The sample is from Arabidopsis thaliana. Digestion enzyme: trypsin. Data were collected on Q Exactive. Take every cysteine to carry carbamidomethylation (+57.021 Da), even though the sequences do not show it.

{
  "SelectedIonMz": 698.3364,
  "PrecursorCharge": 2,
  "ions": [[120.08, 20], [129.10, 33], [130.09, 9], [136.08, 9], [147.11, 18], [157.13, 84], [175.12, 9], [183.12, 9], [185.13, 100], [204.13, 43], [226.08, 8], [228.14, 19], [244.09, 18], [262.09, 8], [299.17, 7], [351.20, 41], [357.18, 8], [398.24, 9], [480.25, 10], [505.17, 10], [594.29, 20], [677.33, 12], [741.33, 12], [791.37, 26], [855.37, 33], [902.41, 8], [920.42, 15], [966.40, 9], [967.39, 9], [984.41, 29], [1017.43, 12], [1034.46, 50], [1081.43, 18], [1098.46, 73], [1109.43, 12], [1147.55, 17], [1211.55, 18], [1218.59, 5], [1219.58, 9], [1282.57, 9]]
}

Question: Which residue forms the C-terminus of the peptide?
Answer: Lysine, symbol K.

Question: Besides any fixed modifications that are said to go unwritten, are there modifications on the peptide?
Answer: Yes. On the peptide: oxidation on M7.

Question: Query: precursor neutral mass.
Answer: (m/z − 1.00728) × 2 = 1394.658 Da.

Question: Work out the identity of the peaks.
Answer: 120.08 = imm. F; 129.10 = y1-H2O; 130.09 = y1-NH3; 147.11 = y1; 157.13 = a2; 185.13 = b2; 204.13 = y2; 226.08 = int NE-H2O; 228.14 = int IN; 244.09 = int NE; 262.09 = int NM(ox); 299.17 = int AIN; 351.20 = y3; 357.18 = int INE; 480.25 = y4; 505.17 = int NENM(ox); 594.29 = y5; 677.33 = y6-CH4SO; 741.33 = y6; 791.37 = y7-CH4SO; 855.37 = y7; 966.40 = y8-H2O; 967.39 = y8-NH3; 984.41 = y8; 1034.46 = y9-CH4SO; 1081.43 = y9-NH3; 1098.46 = y9; 1147.55 = y10-CH4SO; 1211.55 = y10; 1282.57 = y11

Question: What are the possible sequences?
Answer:
1. IAINENM(ox)NEFGK: 99%